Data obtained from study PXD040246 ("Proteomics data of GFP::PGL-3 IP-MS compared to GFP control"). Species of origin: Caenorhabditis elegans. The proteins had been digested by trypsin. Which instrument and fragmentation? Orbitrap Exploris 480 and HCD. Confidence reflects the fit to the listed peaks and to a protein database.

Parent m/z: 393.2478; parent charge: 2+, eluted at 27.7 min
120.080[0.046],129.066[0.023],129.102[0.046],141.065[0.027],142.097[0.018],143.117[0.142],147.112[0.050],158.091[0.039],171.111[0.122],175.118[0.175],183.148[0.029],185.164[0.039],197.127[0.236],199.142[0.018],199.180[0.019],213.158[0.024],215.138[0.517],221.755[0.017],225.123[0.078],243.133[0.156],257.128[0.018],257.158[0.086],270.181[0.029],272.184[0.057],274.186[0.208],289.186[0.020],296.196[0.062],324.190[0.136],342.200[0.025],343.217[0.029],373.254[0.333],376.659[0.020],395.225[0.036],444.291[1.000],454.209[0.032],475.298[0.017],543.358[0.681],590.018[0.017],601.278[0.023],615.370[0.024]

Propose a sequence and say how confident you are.
ELVAVVR [0.99]

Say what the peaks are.
143.117  internal VA-CO
158.091  y1-NH3
171.111  internal VA
175.118  y1
185.164  internal LV-CO
199.142  internal VV
213.158  internal LV
215.138  a2
225.123  b2-H2O
243.133  b2
257.158  y2-NH3
270.181  internal VAV
272.184  y5++
274.186  y2
324.190  b3-H2O
342.200  b3
373.254  y3
395.225  b4-H2O
444.291  y4
543.358  y5

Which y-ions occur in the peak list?
y1, y2, y3, y4 and y5.

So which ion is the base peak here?
m/z: 444.291 | Ion: y4 | Description: the last 4 residues (AVVR), charge 1+